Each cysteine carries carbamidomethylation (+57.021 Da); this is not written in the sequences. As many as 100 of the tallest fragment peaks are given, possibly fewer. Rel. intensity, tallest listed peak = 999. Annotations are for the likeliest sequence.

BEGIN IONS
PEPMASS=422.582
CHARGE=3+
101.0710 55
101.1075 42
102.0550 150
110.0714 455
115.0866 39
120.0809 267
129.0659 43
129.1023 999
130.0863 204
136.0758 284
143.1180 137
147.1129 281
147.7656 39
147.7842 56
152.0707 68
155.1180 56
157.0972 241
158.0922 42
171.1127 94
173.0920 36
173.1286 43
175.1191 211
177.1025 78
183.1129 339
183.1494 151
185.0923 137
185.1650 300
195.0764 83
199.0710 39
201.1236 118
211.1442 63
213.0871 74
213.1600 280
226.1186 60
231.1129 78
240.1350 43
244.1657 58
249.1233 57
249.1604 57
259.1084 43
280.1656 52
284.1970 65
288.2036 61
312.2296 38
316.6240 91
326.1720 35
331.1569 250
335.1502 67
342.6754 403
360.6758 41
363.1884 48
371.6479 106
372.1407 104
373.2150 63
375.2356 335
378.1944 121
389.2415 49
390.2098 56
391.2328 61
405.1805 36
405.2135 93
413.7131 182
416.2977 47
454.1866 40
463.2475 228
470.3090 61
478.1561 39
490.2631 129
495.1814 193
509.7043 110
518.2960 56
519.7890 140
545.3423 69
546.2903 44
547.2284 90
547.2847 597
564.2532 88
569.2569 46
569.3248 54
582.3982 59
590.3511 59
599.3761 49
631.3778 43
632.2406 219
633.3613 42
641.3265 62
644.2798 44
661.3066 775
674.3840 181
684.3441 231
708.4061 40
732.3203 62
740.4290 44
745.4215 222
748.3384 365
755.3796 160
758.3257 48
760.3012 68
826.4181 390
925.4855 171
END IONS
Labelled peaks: 101.1075 (a1), 110.0714 (Imm-H), 158.0922 (y1-NH3), 175.1191 (y1), 211.1442 (b2-NH3), 284.1970 (int(IVA)), 288.2036 (y2), 312.2296 (int(VIV)), 342.6754 (y6^2), 375.2356 (y3), 378.1944 (y7^2), 413.7131 (y8^2), 463.2475 (y9^2), 490.2631 (y4), 519.7890 (y10^2), 547.2847 (y5), 569.3248 (y11^2), 582.3982 (b6), 684.3441 (y6), 755.3796 (y7), 826.4181 (y8), 925.4855 (y9)
Interpretation: KVIVAAHGN(deam)SLR, probability 99%
Molecular formula: C55H96N18O16
Calculated mass: 1264.7252 Da
Bonds covered: 11 of 11
Neutral mass: 1264.724 Da

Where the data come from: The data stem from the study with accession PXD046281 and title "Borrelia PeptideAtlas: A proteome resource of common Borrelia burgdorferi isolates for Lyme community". The sample was obtained from Borreliella burgdorferi. Experimental condition: run type: fraction series; strain: B31-5A4; extract: total proteome, high pH reversed-phase fractionation; fraction: fraction 8.